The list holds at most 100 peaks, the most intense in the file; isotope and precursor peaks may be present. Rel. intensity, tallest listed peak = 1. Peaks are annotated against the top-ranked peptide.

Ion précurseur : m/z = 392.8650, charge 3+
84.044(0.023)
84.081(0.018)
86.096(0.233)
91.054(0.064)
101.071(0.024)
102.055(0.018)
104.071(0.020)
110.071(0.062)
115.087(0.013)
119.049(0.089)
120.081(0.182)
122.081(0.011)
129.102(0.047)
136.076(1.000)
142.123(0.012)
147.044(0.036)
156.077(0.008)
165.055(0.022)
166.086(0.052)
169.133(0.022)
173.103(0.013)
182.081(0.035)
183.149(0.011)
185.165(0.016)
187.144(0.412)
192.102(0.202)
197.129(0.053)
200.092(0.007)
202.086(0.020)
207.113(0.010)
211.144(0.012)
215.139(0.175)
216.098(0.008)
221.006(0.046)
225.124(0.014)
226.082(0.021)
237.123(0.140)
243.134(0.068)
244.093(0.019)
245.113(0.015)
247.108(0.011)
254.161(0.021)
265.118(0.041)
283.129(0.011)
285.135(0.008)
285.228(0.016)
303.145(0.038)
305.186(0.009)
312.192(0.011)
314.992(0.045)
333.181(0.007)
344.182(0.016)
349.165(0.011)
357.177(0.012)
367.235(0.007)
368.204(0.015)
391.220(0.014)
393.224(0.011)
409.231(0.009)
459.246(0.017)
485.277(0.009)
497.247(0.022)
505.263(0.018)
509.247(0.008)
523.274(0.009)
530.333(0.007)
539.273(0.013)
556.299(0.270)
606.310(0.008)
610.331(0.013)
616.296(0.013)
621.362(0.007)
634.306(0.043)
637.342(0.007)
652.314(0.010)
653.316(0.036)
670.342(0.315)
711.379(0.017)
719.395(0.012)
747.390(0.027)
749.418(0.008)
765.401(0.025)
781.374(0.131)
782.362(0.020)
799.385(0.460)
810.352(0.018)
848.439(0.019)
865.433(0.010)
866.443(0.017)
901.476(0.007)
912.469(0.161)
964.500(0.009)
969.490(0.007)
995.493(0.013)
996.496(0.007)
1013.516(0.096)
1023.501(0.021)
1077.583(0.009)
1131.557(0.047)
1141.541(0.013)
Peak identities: 84.044 (imm. E-H2O), 86.096 (imm. L/I), 102.055 (imm. E), 110.071 (imm. H), 120.081 (imm. F), 136.076 (imm. Y), 166.086 (y1), 187.144 (int. TI-CO), 197.129 (int. TI-H2O), 215.139 (int. TI), 216.098 (int. EN-CO), 225.124 (int. IE-H2O), 226.082 (int. EN-H2O), 237.123 (a2), 243.134 (int. IE), 244.093 (int. EN), 247.108 (b2-H2O), 254.161 (int. PR), 265.118 (b2), 285.135 (y2-H2O), 303.145 (y2), 344.182 (int. TIE), 357.177 (int. IEN), 368.204 (int. NPR), 391.220 (int. PRH), 459.246 (y3), 497.247 (b8-H2O 2+), 505.263 (int. NPRH), 539.273 (y4-NH3), 556.299 (y4), 653.316 (y5-NH3), 670.342 (y5), 781.374 (y6-H2O), 782.362 (y6-NH3), 799.385 (y6), 912.469 (y7), 1013.516 (y8)
Top candidate: YTIENPRHF - 99%
Share of listed intensity explained: 76% | Bonds covered: 8 of 8 | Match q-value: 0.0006 | Source protein: Staphylococcal nuclease domain-containing protein 1 (SND1, Q7KZF4) | Location: 178-186 | Neutral mass: 1175.573 Da | Order not fixed by the main ion series: none

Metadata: The study covers Homo sapiens and Human immunodeficiency virus 1. Experimental condition: strain: CD4.221-C*12:02; material: B lymphoblastoid cells; treatment: HIV-1 NL4-3 PolV472A infection; genotype: virus Pol V472A mutant; time: 3 days post infection; extract: HLA class I peptides (W6/32 immunoprecipitation); fraction: even fraction pool. The samples were not digested with a protease. Analysis was carried out on Q Exactive HF.